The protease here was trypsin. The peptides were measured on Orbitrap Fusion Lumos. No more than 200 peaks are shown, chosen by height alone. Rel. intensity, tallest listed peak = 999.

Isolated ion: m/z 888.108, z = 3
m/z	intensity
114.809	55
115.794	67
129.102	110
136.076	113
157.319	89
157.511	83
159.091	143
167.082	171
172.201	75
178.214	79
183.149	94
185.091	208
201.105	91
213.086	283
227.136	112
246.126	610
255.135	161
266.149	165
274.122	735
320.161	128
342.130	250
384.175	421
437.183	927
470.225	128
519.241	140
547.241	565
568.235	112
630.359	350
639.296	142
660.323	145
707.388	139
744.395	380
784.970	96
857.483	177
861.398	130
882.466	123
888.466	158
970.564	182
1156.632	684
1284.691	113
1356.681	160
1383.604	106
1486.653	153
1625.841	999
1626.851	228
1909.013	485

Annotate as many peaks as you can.
630.359 is y6, 744.395 is y7 +N, 857.483 is y8 +L, 970.564 is y9 +L, 1156.632 is y11 +GE, 707.388 is y13^2 +EK, 1625.841 is y15 +PD, 1909.013 is y18 +PSV, 274.122 is b2 +C(+57.02)L, 437.183 is b3 +Y, 568.235 is b4 +M, 246.126 is a2, 167.082 is int. PS-18, 185.091 is int. PS, 213.086 is int. PD, 342.130 is int. PDE, 470.225 is int. PDEK, 136.076 is imm. Y, 159.091 is imm. W, 1626.851 is y15 M+1

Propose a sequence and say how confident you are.
C(+57.02)LYMWPSVPDEKGELLNPTGTVR
Reliability: very high

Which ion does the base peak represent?
m/z 1625.841 is labelled y15, which refers to the last 15 residues (PDEKGELLNPTGTVR), charge 1+.

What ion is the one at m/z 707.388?
m/z 707.388: y13^2, the last 13 residues (EKGELLNPTGTVR), charge 2+.

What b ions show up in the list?
b2, b3 and b4.